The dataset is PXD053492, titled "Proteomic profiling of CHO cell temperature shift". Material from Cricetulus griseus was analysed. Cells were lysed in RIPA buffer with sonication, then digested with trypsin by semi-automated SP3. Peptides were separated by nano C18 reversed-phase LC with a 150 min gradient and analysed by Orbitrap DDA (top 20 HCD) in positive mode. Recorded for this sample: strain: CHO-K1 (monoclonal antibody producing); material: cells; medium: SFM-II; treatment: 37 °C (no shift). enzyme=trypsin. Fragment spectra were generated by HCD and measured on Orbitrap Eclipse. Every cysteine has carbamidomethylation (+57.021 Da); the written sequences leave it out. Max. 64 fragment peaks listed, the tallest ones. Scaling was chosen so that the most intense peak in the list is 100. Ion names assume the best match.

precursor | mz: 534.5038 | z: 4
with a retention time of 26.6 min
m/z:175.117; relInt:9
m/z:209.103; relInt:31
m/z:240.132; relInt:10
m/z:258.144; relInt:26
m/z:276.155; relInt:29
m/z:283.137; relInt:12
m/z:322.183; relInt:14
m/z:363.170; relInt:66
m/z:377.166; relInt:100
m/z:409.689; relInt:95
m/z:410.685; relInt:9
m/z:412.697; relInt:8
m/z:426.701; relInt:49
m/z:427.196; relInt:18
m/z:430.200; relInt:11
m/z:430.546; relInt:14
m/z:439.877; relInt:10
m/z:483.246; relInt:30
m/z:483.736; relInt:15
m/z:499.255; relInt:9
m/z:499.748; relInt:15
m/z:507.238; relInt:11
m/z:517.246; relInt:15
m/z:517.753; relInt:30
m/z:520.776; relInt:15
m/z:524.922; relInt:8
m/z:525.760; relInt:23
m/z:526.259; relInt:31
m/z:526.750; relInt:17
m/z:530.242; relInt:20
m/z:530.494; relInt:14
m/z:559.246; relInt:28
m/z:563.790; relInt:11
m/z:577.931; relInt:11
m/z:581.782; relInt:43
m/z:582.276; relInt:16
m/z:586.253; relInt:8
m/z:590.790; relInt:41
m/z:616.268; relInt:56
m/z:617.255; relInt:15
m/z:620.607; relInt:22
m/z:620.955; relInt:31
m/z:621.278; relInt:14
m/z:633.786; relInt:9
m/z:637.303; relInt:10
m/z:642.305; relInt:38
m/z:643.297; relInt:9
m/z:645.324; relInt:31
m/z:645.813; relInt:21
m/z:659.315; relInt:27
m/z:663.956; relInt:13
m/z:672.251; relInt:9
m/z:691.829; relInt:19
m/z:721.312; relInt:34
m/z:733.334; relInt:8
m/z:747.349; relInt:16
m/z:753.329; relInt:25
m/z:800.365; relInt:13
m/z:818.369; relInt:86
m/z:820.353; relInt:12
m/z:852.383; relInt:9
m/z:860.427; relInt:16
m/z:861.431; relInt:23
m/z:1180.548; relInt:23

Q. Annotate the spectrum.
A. 276.155 (y(2)), 721.312 (y(6)), 818.369 (y(7)), 409.689 (y(7)²⁺), 642.305 (y(11)²⁺), 691.829 (y(12)²⁺), 526.259 (y(14)³⁺), 430.200 (b(4)), 559.246 (b(5)), 616.268 (b(6)), 753.329 (b(7)), 377.166 (b(7)²⁺), 852.383 (b(8)), 426.701 (b(8)²⁺), 483.246 (b(9)²⁺), 526.750 (b(10)²⁺), 1180.548 (b(11)), 590.790 (b(11)²⁺), 659.315 (b(12)²⁺), 439.877 (b(12)³⁺), 258.144 (y(2)-H2O), 800.365 (y(7)-H2O), 633.786 (y(11)-NH3²⁺), 517.753 (b(10)-H2O²⁺), 581.782 (b(11)-H2O²⁺), 582.276 (b(11)-NH3²⁺), 530.242 (precursor-NH3⁴⁺), 530.494 (precursor-NH3⁴⁺ iso1)

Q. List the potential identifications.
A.
#1 RGSEEGHVLSQHPGQMEEK [0.99]

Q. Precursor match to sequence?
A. Error in ppm: 0.0 (calculated m/z 534.5038).